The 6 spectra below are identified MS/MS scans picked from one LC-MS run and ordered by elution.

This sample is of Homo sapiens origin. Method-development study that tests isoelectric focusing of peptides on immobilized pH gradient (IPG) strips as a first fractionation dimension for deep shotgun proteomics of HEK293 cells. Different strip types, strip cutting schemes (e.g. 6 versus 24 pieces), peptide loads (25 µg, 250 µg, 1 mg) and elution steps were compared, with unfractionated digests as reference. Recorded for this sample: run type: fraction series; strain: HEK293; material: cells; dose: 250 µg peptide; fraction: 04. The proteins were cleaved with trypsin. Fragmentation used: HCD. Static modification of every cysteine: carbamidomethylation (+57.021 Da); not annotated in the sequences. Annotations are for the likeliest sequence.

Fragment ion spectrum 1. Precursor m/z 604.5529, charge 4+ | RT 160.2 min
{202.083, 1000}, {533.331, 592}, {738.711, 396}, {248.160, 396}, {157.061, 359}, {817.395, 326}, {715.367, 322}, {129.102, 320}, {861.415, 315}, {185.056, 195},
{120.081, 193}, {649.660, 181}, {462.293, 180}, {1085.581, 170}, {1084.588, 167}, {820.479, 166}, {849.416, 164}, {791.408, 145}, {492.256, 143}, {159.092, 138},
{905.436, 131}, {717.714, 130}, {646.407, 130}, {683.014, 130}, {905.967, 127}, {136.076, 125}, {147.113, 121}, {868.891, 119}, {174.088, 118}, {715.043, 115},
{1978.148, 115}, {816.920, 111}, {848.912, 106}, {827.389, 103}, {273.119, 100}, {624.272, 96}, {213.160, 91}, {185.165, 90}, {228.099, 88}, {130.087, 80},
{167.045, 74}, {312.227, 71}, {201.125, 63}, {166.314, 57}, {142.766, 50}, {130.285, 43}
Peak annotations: 147.113 -> y1, 248.160 -> y2, 462.293 -> y4, 533.331 -> y5, 646.407 -> y6, 820.479 -> y8, 1084.588 -> y10, 791.408 -> y15^2+, 848.912 -> y16^2+, 649.660 -> y18^3+, 715.043 -> y20^3+, 738.711 -> y21^3+, 202.083 -> b2, 273.119 -> b3, 129.102 -> y1-H2O, 130.087 -> y1-NH3, 816.920 -> y16-CH4SO^2+, 185.056 -> b2-NH3, 817.395 -> b8-NH3, 174.088 -> a2, 201.125 -> int SL, 136.076 -> imm. Y, 849.416 -> y16^2+ 13C
Likeliest peptide: SNAPVHIDVGGHM[+15.9949]YTSSLATLTK, probability 0.99
Precursor mass error: -3.1 ppm; Neutral mass: 2414.182 Da

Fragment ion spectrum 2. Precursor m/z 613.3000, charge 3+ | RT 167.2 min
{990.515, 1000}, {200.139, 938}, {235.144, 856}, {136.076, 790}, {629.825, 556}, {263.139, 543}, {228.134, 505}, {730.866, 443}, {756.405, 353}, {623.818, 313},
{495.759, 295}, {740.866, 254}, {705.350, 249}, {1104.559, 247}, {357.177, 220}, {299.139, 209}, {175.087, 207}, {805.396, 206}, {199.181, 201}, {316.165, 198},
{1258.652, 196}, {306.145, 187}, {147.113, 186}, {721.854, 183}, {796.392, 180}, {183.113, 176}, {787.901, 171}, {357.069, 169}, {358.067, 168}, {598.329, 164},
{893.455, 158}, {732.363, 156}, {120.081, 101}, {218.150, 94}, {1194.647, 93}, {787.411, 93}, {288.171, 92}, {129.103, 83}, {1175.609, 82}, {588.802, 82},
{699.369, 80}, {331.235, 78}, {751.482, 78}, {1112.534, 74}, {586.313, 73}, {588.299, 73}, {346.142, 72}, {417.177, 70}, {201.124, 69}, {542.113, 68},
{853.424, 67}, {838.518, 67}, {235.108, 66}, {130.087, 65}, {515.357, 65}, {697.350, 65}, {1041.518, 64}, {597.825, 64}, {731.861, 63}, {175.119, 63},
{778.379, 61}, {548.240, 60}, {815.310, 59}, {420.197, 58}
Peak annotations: 175.119 -> y1, 756.405 -> y6, 893.455 -> y7, 990.515 -> y8, 495.759 -> y8^2+, 1104.559 -> y9, 1175.609 -> y10, 588.299 -> y10^2+, 623.818 -> y11^2+, 705.350 -> y12^2+, 740.866 -> y13^2+, 805.396 -> y14^2+, 228.134 -> b2, 357.177 -> b3, 731.861 -> y13-H2O^2+, 732.363 -> y13-NH3^2+, 796.392 -> y14-H2O^2+, 853.424 -> y15-NH3^2+, 200.139 -> a2, 235.108 -> int AY, 306.145 -> int AYA, 420.197 -> int ANPH, 120.081 -> imm. F, 136.076 -> imm. Y, 588.802 -> y10^2+ 13C
Likeliest peptide: NLEAYAANPHSFVFTR selected as M+1, probability 0.90
Neutral mass: 1836.878 Da (M+1 peak)

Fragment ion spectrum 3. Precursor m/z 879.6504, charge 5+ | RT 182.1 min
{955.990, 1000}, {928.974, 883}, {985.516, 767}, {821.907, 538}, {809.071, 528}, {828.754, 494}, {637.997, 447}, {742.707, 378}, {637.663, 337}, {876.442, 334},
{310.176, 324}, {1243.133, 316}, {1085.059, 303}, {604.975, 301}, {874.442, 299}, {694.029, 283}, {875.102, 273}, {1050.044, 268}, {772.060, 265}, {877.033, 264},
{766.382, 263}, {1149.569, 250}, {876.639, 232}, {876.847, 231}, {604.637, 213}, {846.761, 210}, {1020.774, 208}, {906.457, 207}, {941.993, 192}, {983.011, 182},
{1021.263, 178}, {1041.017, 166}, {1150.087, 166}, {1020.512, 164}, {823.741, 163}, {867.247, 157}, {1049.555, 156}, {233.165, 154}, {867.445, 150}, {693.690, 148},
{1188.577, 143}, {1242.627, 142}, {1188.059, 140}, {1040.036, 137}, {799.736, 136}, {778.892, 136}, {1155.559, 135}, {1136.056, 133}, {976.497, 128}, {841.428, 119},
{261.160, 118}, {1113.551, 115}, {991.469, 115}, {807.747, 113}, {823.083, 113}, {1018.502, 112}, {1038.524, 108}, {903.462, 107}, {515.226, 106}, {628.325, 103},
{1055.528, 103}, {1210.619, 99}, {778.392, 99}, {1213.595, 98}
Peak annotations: 310.176 -> y2, 778.392 -> y13^2+, 821.907 -> y14^2+, 928.974 -> y16^2+, 985.516 -> y17^2+, 1049.555 -> y18^2+, 1085.059 -> y19^2+, 1242.627 -> y22^2+, 828.754 -> y22^3+, 1210.619 -> y32^3+, 906.457 -> b17^2+, 604.637 -> b17^3+, 955.990 -> b18^2+, 637.663 -> b18^3+, 1040.036 -> b20^2+, 693.690 -> b20^3+, 1113.551 -> b21^2+, 742.707 -> b21^3+, 766.382 -> b22^3+, 809.071 -> b23^3+, 846.761 -> b24^3+, 1149.569 -> y20-H2O^2+, 515.226 -> int PAM[+15.9949]AQ, 604.975 -> b17^3+ 13C, 637.997 -> b18^3+ 13C, 694.029 -> b20^3+ 13C, 778.892 -> y13^2+ 13C, 1243.133 -> y22^2+ 13C
Likeliest peptide: TGSAPHLTHHTLHNIHGVPAM[+15.9949]AQLTLSSLAEHHEVLTEYK, probability 0.90
Precursor mass error: +3.0 ppm; Neutral mass: 4393.216 Da

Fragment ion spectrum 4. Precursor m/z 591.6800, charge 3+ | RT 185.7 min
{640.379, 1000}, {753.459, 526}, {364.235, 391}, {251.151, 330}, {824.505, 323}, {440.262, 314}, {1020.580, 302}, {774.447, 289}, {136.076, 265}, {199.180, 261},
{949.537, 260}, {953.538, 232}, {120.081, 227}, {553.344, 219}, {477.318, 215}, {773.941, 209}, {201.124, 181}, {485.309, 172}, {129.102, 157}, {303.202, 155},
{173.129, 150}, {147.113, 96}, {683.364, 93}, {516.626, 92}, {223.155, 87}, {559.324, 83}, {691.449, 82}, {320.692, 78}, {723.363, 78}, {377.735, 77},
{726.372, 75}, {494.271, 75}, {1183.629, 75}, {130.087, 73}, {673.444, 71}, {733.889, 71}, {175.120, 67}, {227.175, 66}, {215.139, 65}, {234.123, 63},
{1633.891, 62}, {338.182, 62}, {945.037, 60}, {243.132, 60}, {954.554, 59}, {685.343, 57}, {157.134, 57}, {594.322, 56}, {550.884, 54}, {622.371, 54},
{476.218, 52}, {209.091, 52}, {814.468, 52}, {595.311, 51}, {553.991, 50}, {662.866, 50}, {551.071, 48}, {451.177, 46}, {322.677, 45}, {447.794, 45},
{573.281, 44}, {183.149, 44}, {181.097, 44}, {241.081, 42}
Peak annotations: 147.113 -> y1, 303.202 -> y3, 440.262 -> y4, 553.344 -> y5, 640.379 -> y6, 320.692 -> y6^2+, 753.459 -> y7, 824.505 -> y8, 953.538 -> y9, 1183.629 -> y11, 773.941 -> y14^2+, 227.175 -> b2, 364.235 -> b3, 477.318 -> b4, 691.449 -> b6, 949.537 -> b8, 1020.580 -> b9, 129.102 -> y1-H2O, 130.087 -> y1-NH3, 622.371 -> y6-H2O, 673.444 -> b6-H2O, 199.180 -> a2, 173.129 -> int LS-CO, 201.124 -> int LS, 215.139 -> int LT, 223.155 -> int LH-CO, 251.151 -> int LH, 338.182 -> int SIH, 774.447 -> y14^2+ 13C
Likeliest peptide: ILHLLTQ[+0.9840]EALSIHGVK, probability 0.99
Precursor mass error: -0.8 ppm; Neutral mass: 1772.018 Da

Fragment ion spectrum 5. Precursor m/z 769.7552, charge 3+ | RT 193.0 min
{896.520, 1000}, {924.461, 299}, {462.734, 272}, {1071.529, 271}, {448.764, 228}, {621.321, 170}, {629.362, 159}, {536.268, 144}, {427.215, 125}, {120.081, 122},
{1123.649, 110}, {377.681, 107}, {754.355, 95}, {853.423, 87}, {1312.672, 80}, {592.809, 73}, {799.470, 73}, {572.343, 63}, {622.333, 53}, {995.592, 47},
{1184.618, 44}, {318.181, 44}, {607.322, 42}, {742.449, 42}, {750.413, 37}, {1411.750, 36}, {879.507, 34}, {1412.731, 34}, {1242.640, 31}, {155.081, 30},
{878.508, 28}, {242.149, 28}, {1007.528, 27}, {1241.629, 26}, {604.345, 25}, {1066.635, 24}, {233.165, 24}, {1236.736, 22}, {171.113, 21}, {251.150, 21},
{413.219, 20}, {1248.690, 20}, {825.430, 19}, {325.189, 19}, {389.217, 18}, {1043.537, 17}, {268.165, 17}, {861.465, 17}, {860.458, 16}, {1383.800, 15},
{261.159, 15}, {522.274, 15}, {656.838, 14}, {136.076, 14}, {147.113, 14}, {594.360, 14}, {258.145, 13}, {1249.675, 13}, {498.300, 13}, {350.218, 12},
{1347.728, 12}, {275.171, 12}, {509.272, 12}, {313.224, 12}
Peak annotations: 147.113 -> y1, 275.171 -> y2, 572.343 -> y5, 629.362 -> y6, 742.449 -> y7, 799.470 -> y8, 896.520 -> y9, 448.764 -> y9^2+, 995.592 -> y10, 498.300 -> y10^2+, 1066.635 -> y11, 1123.649 -> y12, 1236.736 -> y13, 1383.800 -> y14, 251.150 -> b2, 350.218 -> b3, 607.322 -> b5, 754.355 -> b6, 377.681 -> b6^2+, 853.423 -> b7, 427.215 -> b7^2+, 924.461 -> b8, 462.734 -> b8^2+, 1071.529 -> b9, 536.268 -> b9^2+, 1184.618 -> b10, 592.809 -> b10^2+, 1241.629 -> b11, 621.321 -> b11^2+, 1312.672 -> b12, 656.838 -> b12^2+, 1411.750 -> b13, 258.145 -> y2-NH3, 878.508 -> y9-H2O, 860.458 -> b8-CH4SO, 1007.528 -> b9-CH4SO, 825.430 -> a7, 1043.537 -> a9, 155.081 -> int PG, 171.113 -> int VA, 233.165 -> int FI-CO, 242.149 -> int LQ, 261.159 -> int FI, 268.165 -> int AVP, 318.181 -> int VAF, 325.189 -> int GAVP, 389.217 -> int AFIG, 509.272 -> int PGIGPS, 120.081 -> imm. F, 861.465 -> b8-CH4SO 13C, 1242.640 -> b11 13C
Likeliest peptide: HIVEQM[+15.9949]VAFIGAVPGIGPSLQK, probability 0.99
Precursor mass error: -0.8 ppm; Neutral mass: 2306.244 Da

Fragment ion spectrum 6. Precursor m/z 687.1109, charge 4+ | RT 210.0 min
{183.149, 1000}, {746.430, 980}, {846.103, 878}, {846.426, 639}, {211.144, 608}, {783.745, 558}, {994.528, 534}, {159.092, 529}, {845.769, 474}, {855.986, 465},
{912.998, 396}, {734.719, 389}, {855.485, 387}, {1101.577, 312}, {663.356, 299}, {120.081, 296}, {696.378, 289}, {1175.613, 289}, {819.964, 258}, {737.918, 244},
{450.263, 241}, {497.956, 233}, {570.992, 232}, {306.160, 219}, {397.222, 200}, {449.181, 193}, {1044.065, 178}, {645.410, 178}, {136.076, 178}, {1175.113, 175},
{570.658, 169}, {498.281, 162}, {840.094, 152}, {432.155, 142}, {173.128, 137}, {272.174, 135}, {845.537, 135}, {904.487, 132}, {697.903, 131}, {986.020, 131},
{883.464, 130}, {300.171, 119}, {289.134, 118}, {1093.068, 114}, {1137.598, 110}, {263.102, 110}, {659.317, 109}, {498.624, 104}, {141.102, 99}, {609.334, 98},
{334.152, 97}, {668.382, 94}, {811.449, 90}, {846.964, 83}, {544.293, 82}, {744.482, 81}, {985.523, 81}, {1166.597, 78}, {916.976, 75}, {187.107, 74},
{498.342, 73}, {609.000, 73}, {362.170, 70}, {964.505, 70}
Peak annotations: 272.174 -> y2, 450.263 -> y7^2+, 697.903 -> y11^2+, 746.430 -> y12^2+, 497.956 -> y12^3+, 819.964 -> y13^2+, 855.485 -> y14^2+, 570.658 -> y14^3+, 912.998 -> y15^2+, 609.000 -> y15^3+, 994.528 -> y16^2+, 663.356 -> y16^3+, 1044.065 -> y17^2+, 696.378 -> y17^3+, 1101.577 -> y18^2+, 734.719 -> y18^3+, 1175.113 -> y19^2+, 783.745 -> y19^3+, 845.769 -> y20^3+, 883.464 -> y21^3+, 211.144 -> b2, 397.222 -> b3, 544.293 -> b4, 659.317 -> b5, 737.918 -> y12-NH3^2+, 811.449 -> y13-NH3^2+, 846.964 -> y14-NH3^2+, 904.487 -> y15-NH3^2+, 985.523 -> y16-H2O^2+, 986.020 -> y16-NH3^2+, 1093.068 -> y18-NH3^2+, 1166.597 -> y19-NH3^2+, 183.149 -> a2, 263.102 -> int FD, 300.171 -> int LW, 306.160 -> int WF-CO, 334.152 -> int WF, 362.170 -> int FDV, 449.181 -> int WFD, 120.081 -> imm. F, 136.076 -> imm. Y, 159.092 -> imm. W, 570.992 -> y14^3+ 13C, 609.334 -> y15^3+ 13C, 846.103 -> y20^3+ 13C, 855.986 -> y14^2+ 13C, 1175.613 -> y19^2+ 13C
Likeliest peptide: PLWFDVYDAFPPLREPVFQRPR, probability 0.99
Precursor mass error: -3.0 ppm; Neutral mass: 2744.414 Da